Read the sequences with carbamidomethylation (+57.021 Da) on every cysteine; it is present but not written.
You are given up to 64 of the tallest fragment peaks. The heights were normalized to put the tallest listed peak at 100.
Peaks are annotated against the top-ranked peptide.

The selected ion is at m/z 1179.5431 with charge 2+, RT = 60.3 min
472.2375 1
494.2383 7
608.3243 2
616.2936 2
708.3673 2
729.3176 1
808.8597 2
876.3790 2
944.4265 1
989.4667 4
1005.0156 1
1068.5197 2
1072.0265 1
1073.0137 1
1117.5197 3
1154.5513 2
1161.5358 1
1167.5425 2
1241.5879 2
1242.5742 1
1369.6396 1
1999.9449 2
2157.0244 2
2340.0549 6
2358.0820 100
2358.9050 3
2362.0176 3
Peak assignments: 472.24 -> b5 | 494.24 -> y4 | 616.29 -> b7 | 708.37 -> y6 | 729.32 -> b8-18 | 876.38 -> b9 | 989.47 -> b10 | 1117.52 -> b11 | 1154.55 -> y11 | 1241.59 -> y12 | 1369.64 -> y13 | 1999.94 -> y19 | 2358.08 -> parent
Interpretation: TDAAIGSMELQSSGSSQTISMTR
Confidence: fairly high, 90%
Elemental formula: C93H160N28O39S2
Calculated mass: 2357.0839 Da
Error: -5.2 ppm
Matched intensity: 82%
Bonds covered: 9 of 22

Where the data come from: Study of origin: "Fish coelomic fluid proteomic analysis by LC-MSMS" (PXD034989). Protease: trypsin. Instrument | timsTOF Pro.